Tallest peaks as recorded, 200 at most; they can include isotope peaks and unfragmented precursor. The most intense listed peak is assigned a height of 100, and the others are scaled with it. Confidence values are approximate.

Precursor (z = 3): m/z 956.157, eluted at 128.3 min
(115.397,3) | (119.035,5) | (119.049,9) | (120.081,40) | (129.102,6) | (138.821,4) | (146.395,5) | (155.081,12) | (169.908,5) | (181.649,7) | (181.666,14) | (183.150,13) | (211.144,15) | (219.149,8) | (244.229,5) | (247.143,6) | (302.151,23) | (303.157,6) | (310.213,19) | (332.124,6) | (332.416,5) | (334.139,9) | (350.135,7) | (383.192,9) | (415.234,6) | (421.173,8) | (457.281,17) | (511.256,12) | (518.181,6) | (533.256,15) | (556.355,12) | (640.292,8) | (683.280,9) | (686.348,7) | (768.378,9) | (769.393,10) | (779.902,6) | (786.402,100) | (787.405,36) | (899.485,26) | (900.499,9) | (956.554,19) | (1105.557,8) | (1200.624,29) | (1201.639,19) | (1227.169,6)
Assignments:
120.081 → imm. F
129.102 → y1-H2O
155.081 → int. PG
183.150 → int. IP-CO
211.144 → int. IP
219.149 → int. VF-CO
247.143 → int. VF
302.151 → int. PGF
303.157 → int. PGF 13C
310.213 → int. PLV
332.124 → b3-H2O
334.139 → int. DAF
350.135 → b3
383.192 → int. PGVE
415.234 → int. PGFL
421.173 → b4
457.281 → int. PLVF
533.256 → y4
640.292 → int. PGVEQE
786.402 → y7
787.405 → y7 13C
899.485 → y8
1105.557 → b10
1200.624 → y11
Likeliest peptide: FSDAFDIPLVFVVDTPGFLPGVEQEK
Estimated confidence: strong
Could also be: none in contention
Modifications: none; Share of listed intensity explained: 70%; Bond coverage: 7 of 25; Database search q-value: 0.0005; Observed mass: 2865.449 Da

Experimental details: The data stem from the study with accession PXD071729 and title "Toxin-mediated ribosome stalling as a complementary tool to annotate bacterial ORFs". Biological source: Mycobacterium tuberculosis H37Rv. Peptides were produced with trypsin as the protease. The mass spectrometer used for acquisition was Orbitrap Eclipse.